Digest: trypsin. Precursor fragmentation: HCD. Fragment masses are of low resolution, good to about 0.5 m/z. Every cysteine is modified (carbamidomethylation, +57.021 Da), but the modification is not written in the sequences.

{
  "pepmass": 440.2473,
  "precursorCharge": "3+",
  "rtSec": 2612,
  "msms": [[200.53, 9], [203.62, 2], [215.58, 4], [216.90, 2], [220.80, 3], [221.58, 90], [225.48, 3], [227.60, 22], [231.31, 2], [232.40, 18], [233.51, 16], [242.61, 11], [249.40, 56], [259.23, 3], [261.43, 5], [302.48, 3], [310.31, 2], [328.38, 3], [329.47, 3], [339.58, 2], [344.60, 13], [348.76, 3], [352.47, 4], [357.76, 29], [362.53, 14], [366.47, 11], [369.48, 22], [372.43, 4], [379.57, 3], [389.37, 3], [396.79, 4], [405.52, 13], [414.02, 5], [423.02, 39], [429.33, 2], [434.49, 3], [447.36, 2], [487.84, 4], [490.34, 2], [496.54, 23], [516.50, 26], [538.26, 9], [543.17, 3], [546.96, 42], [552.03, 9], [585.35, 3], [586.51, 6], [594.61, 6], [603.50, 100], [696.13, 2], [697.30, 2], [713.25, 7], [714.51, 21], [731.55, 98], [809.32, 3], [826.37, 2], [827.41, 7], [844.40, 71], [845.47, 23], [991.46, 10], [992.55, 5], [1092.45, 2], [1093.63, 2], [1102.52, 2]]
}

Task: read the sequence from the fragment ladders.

The 3+ precursor at m/z 440.2473 corresponds to a neutral mass of 1317.720 Da.

The y ladder begins at 19.018 (water plus a proton) and is read from the C-terminus:
y2 232.40: +213.38 = a gap that may be G + R, or N + V (this step gives no order)
y3 369.48: +137.08 = H
y4 516.50: +147.02 = F
y6 731.55: +215.05 = a gap that may be K/Q + S, or N + T (this step gives no order)
y7 844.40: +112.85 = L/I
y8 991.46: +147.06 = F
MH+ exceeds the last y ion by 327.27, corresponding to a gap that this step does not resolve

The b series is read from the N-terminus and starts from a proton (1.007):
b2 227.60: +226.59 = a gap that may be E + P, or L/I + L/I (this step gives no order)
b3 328.38: +100.78 = T

So far the sequence reads [gap 226.59]TFL[gap 215.05]FH[gap 213.38], with masses in place of the unread parts. I and L are not distinguished.

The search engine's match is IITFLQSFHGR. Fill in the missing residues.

- II: calculated 226.168, observed 226.59
- QS: calculated 215.091, observed 215.05
- GR: calculated 213.123, observed 213.38
The whole peptide comes to 1317.719 Da, against 1317.720 measured.

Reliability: 0.99
Annotated peaks:
b(2)+	227.60
y(2)+	232.40
y(5)++	302.48
b(3)+	328.38
y(6)++	366.47
y(3)+	369.48
y(7)++	423.02
y(8)++	496.54
y(4)+	516.50
y(9)-H2O++	538.26
y(9)++	546.96
y(5)-NH3+	586.51
y(5)+ or y(10)++	603.50
y(6)-NH3+	714.51
y(6)+	731.55
y(7)+	844.40
y(7)+ isotope	845.47
y(8)+	991.46
y(8)+ isotope	992.55